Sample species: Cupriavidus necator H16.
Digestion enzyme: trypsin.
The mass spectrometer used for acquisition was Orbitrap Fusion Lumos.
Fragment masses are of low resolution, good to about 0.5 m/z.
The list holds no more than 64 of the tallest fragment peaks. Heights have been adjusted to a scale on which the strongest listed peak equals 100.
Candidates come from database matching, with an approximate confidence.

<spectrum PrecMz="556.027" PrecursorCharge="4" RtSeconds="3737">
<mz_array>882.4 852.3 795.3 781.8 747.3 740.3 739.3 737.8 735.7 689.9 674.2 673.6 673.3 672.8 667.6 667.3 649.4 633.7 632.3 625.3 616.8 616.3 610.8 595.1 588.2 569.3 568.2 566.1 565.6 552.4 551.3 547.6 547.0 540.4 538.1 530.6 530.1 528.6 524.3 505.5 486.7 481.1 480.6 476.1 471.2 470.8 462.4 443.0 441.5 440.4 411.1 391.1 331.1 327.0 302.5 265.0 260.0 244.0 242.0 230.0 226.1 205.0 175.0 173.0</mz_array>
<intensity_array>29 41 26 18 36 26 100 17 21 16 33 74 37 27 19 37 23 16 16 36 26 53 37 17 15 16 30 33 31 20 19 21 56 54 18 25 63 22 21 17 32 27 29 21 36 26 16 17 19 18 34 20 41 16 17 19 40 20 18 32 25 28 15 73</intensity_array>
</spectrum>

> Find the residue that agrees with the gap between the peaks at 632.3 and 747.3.
Gap 115.0: aspartate (D), residue mass 115.0.

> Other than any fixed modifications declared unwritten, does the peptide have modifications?
Yes, it has oxidation on M2.

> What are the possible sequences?
GM[+15.9949]ADKLDKDTAVLADSDRQR
Estimated probability: 99%

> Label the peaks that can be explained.
175.0 = y1, 205.0 = b2, 260.0 = b5^2, 391.1 = b4, 566.1 = y10^2, 616.3 = y11^2, 632.3 = b6, 673.3 = y18^3, 737.8 = y13^2, 747.3 = b7, 795.3 = y14^2, 852.3 = y15^2